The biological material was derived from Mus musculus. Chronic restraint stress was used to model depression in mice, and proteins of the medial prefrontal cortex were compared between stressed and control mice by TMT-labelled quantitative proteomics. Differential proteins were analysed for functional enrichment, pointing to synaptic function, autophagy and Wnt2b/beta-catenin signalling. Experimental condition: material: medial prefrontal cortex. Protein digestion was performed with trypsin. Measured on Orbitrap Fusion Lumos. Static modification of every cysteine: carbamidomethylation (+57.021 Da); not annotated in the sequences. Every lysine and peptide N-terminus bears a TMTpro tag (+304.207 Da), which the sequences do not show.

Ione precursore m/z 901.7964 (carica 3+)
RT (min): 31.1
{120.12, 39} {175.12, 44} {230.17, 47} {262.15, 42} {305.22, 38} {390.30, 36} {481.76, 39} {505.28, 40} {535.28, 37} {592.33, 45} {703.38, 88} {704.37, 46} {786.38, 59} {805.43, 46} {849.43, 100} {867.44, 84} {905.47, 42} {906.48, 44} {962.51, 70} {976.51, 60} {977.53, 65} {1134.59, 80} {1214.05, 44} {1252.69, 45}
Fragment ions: 175.12 y_1, 262.15 y_2, 703.38 y_7, 905.47 y_9, 976.51 y_10, 1134.59 y_12, 505.28 b_2, 592.33 b_3, 867.44 b_6, 849.43 b_6-H2O, 962.51 b_7-H2O, 305.22 cleaved tag, 906.48 y_9 isotope
Candidates, best first: {"AESTSSISSTNSLSAATTPTVGSSR": "90%"}
Chemical formula: C103[13C]7H188N30[15N]2O46
Bonds covered: 9 of 24
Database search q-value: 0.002
Species: Mus musculus
Measured neutral mass: 2702.367 Da